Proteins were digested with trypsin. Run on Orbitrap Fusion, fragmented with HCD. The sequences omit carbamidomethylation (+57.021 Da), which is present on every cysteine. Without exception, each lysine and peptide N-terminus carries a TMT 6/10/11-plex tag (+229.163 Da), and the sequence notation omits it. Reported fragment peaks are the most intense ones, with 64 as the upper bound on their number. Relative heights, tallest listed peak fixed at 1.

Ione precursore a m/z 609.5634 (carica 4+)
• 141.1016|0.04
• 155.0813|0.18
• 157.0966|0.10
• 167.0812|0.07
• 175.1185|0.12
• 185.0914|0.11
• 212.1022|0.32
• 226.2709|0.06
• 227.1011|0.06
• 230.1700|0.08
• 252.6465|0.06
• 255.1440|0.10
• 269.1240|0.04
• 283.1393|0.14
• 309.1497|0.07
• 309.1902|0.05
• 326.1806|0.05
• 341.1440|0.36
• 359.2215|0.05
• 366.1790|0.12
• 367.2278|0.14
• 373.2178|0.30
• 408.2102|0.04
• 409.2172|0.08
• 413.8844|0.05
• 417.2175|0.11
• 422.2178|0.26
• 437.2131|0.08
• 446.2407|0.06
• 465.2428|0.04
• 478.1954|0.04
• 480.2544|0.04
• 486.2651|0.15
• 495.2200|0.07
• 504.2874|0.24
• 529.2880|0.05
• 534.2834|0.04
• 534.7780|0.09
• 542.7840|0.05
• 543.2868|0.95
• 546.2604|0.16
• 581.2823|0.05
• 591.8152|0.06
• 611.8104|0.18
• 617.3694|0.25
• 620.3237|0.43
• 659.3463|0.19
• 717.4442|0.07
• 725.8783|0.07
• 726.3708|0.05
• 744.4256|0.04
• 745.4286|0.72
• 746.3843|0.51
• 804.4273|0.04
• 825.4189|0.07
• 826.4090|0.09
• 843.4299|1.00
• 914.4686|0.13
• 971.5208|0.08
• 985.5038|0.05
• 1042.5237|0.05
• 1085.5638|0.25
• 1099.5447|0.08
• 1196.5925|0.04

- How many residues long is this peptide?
  Residues: 21.

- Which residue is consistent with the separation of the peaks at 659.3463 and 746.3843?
  With a residue mass of 87.0320, serine (S) matches the gap of 87.0380.

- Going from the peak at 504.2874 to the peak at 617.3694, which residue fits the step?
  The two peaks differ by 113.0820; this matches leucine or isoleucine (L/I), residue mass 113.0841.

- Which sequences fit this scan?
  HHLQPENPGPGGAAPSLEQNR [99%]

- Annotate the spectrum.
  y7 at 843.43 | b7++ at 543.29 | b4 at 745.43 | y6 at 746.38 | b9++ at 620.32 | PEN internal at 341.14 | NP internal at 212.10 | b4++ at 373.22 | y7++ at 422.22 | b3 at 617.37 | b7 at 1085.56 | b2 at 504.29 | y5 at 659.35 | b9-NH3++ at 611.81 | PG internal at 155.08 | y4 at 546.26 | b6++ at 486.27 | PGGA internal at 283.14 | b1 at 367.23 | y8 at 914.47 | y1 at 175.12 | NPGP internal at 366.18 | y3 at 417.22 | PS internal at 185.09 | PS-CO internal at 157.10 | y7-NH3 at 826.41 | b7-NH3++ at 534.78 | PGPGGA internal at 437.21 | b6 at 971.52 | y11 at 1099.54 | tag ion at 230.17 | b12++ at 725.88 | PS-H2O internal at 167.08 | PENPG internal at 495.22 | y7-H2O at 825.42 | b2++ at 252.65 | b10+++ at 446.24 | PE internal at 227.10 | b8++ at 591.82 | b9+++ at 413.88 | y10 at 1042.52 | b3++ at 309.19 | y9 at 985.50 | b7-H2O++ at 534.28 | NPG internal at 269.12 | y12 at 1196.59 | b11+++ at 465.24

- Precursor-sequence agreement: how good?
  Error in ppm: -2.4 (calculated m/z 609.5649).

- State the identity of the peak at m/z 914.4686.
  That's y8 at m/z 914.4686, in other words the last 8 residues (APSLEQNR), charge 1+.